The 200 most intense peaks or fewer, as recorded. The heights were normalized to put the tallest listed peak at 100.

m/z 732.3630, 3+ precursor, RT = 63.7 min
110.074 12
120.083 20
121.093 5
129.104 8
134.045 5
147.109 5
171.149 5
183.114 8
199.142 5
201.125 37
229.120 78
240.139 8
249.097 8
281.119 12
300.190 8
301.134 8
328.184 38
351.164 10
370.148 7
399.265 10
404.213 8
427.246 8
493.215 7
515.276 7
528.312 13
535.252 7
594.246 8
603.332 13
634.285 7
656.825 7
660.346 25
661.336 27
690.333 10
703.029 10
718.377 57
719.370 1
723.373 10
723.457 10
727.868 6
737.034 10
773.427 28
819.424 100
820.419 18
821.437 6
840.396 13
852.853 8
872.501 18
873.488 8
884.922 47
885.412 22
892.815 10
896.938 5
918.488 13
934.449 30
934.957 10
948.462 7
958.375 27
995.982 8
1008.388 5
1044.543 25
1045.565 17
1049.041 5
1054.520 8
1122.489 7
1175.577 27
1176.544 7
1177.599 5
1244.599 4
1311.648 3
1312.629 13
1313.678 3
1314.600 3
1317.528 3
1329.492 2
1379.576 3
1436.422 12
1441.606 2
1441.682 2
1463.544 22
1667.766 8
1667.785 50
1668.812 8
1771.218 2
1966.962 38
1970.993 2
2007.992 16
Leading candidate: VEVVTPEEHMGDVIGNLNSR [confident, 99%]
Mods: none
Elemental formula: C92H151N27O33S
Calculated monoisotopic mass: 2194.0688 Da
Precursor mass error: -0.8 ppm
Cleavages seen: 12 of 19
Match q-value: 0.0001
Stretches of unproven order: V1-E2, P6-E7, G11-D12, N16-R20
Peak annotations: H immonium at 110.074, a2 at 201.125, b2 at 229.120, a3 at 300.190, b3 at 328.184, b5 at 528.312, y5 at 603.332, y12 2+ at 656.825, y6 at 660.346, y7 at 773.427, y8 at 872.501, y16 2+ at 884.922, y17 2+ at 934.449, y17 2+ isotope at 934.957, y10 at 1044.543, y11 at 1175.577, y12 at 1312.629, y13 at 1441.682, y15 at 1667.785, y18 at 1966.962

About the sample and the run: Digest: trypsin. Measured on TripleTOF 5600.